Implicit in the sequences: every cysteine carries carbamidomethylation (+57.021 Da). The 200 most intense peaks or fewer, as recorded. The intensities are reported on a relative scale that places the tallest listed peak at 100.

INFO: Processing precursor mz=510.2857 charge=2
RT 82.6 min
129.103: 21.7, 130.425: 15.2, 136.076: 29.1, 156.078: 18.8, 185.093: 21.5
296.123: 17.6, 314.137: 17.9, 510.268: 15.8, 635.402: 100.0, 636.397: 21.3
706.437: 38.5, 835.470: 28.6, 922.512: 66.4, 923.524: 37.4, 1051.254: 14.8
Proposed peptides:
1. PSEAPLLHR: 99%
PTMs: none; Share of listed intensity explained: 63%; Backbone bonds with an ion: 4 of 8; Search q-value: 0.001; Source protein: Large ribosomal subunit protein uL24m (MRPL24, Q96A35); Protein's organism: Homo sapiens; Neutral mass: 1018.557 Da; Peptide ends: one end was not made by the enzyme
Ion assignments:
y5 635.402
y8 922.512
y6 706.437
y7 835.470
b2 185.093
b3 314.137
b3-H2O 296.123

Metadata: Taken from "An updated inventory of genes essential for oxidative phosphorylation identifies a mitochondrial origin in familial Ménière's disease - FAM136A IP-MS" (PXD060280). This one is from Homo sapiens. Protease for the digest: trypsin. Acquired on Orbitrap Exploris 480 with HCD.